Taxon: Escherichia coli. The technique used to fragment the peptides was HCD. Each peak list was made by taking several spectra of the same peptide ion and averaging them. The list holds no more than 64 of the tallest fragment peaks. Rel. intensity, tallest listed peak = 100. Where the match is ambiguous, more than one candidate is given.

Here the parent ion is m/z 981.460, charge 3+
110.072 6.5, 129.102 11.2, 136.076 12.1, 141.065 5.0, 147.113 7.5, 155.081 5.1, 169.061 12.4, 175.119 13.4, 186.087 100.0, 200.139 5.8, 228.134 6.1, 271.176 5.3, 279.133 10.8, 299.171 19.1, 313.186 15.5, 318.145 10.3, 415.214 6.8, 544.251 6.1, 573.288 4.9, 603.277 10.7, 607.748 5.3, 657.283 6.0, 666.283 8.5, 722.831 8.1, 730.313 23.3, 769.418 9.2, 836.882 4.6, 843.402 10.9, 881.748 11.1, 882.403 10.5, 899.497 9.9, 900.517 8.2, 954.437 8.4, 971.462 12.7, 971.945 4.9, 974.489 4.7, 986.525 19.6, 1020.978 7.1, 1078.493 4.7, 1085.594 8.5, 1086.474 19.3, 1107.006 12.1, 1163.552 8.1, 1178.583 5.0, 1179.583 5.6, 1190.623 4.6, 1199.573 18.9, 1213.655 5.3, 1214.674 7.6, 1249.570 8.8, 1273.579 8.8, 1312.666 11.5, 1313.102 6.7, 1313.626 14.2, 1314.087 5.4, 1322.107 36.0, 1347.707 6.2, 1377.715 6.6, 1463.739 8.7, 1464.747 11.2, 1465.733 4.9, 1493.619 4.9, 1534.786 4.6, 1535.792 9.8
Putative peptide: AN[+0.9840]LPGYLGN[+0.9840]C[+57.0215]HSSGTVILDQLGEEHMK
Match confidence: 0.99
Lower-ranked matches: none
Mods: deamidation on N2, deamidation on N9 and carbamidomethylation on C10
Elemental formula: C125H196N34O44S2
Explained intensity: 46%
Bonds covered: 14 of 26
Organism: Escherichia coli
Stretches of unproven order: A1-L3, G5-Y6, L7-G8, C10-V16, G22-E23, H25-M26
Interpreted peaks: 110.072 (H immonium), 129.102 (y1-H2O), 136.076 (Y immonium), 147.113 (y1), 169.061 (b2-H2O), 299.171 (internal-QLG), 318.145 (internal-PGY), 415.214 (y3), 544.251 (y4), 603.277 (internal-PGYLGN[+0.9840]), 730.313 (y6), 843.402 (y7), 881.748 (y24^3), 954.437 (y8-NH3), 971.462 (y8), 1020.978 (y18^2), 1078.493 (y19^2), 1086.474 (y9), 1107.006 (b21^2), 1163.552 (y21^2), 1199.573 (y10), 1273.579 (y23^2), 1312.666 (y11), 1313.102 (y24-H2O^2), 1313.626 (y24-NH3^2), 1322.107 (y24^2)